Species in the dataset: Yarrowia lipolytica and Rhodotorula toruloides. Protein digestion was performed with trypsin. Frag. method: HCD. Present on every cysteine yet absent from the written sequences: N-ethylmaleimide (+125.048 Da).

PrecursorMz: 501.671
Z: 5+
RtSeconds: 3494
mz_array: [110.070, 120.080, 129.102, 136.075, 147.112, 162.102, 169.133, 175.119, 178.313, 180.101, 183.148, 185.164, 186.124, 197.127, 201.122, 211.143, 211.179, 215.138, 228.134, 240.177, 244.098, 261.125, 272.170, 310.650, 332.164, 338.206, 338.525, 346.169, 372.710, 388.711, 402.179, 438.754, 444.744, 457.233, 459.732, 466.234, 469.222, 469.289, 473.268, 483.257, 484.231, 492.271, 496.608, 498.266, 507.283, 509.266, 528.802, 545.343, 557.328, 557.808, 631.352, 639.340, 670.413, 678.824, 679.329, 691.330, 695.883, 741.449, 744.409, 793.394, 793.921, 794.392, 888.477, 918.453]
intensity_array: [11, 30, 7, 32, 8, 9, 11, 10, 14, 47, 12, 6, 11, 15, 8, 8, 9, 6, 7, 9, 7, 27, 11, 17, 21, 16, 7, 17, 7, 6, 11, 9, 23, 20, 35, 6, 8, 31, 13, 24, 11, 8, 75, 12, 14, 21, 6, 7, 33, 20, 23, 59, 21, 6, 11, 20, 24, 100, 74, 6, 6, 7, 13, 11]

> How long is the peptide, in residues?
20 residues in total.

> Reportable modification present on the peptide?
None.

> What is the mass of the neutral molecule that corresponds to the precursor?
The m/z less the proton mass (1.00728), all multiplied by 5, is 2503.319 Da.

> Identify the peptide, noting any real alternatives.
YRHYALNVPLYTHFTSPIRR
Est. probability: 99%

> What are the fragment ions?
175.119,y1
438.754,y7++
507.283,y8++
338.525,y8+++
557.808,y9++
639.340,y10++
695.883,y11++
744.409,y12++
496.608,y12+++
457.233,b3
310.650,b4++
691.330,b5
346.169,b5++
918.453,b7
459.732,b7++
509.266,b8++
498.266,prec-NH3^5
169.133,VP-CO internal
183.148,PL-CO internal
197.127,VP internal
211.143,PL internal
228.134,LN internal
402.179,YTH internal
110.070,Imm-H
120.080,Imm-F
136.075,Imm-Y

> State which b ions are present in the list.
b3, b4, b5, b7 and b8.

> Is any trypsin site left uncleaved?
The number of missed sites is 2: after R2 and R19.

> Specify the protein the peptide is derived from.
DIS3-like exonuclease 2 (RHTO0S_09e01684g, A0A061B438, Rhodotorula toruloides), residues 1178 to 1197 (shared; other genes: 2).

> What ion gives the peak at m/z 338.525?
Identity of m/z 338.525: y8+++ - the last 8 residues (HFTSPIRR), charge 3+.